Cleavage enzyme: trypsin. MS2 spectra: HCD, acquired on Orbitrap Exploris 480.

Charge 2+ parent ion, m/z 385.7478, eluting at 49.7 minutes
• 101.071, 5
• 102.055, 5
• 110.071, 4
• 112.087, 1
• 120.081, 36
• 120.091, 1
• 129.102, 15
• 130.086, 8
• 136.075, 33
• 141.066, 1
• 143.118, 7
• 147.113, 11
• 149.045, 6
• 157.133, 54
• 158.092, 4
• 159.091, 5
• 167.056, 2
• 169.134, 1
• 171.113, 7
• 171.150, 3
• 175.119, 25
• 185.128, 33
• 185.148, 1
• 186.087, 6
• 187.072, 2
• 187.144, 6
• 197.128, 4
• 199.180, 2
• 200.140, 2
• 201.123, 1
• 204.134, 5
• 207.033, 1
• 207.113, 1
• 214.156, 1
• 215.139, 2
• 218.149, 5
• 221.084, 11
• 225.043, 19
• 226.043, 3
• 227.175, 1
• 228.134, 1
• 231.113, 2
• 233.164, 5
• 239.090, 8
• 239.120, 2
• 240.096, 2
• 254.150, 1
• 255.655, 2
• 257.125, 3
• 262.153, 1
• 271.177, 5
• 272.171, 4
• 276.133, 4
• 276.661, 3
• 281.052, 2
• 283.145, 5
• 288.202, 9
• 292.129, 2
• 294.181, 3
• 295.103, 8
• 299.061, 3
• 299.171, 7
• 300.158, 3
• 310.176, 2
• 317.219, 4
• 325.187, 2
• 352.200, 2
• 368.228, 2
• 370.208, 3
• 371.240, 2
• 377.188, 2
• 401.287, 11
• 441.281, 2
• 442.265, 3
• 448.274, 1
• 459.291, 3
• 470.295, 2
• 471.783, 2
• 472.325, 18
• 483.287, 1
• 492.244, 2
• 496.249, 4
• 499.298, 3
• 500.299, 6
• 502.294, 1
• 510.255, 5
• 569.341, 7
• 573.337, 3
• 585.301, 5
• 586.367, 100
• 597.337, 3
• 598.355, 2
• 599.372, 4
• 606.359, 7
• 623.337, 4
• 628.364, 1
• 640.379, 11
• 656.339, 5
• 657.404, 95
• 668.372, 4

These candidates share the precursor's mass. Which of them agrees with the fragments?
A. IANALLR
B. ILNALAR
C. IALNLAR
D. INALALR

IANALLR, option A.

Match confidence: 98%
Annotation: y1 +R = 175.119; y2 +L = 288.202; y3 +L = 401.287; y4 +A = 472.325; y5 +N = 586.367; y6 +A = 657.404; b2 +IA = 185.128; b3 +N = 299.171; b4 +A = 370.208; b5 +L = 483.287; y1-17 = 158.092; y5-17 = 569.341; y6-17 = 640.379; b4-18 = 352.200; a2 = 157.133; a3 = 271.177; int AN = 186.087; int LL-28 = 199.180; int LL = 227.175; int ANA = 257.125; imm R-17 = 112.087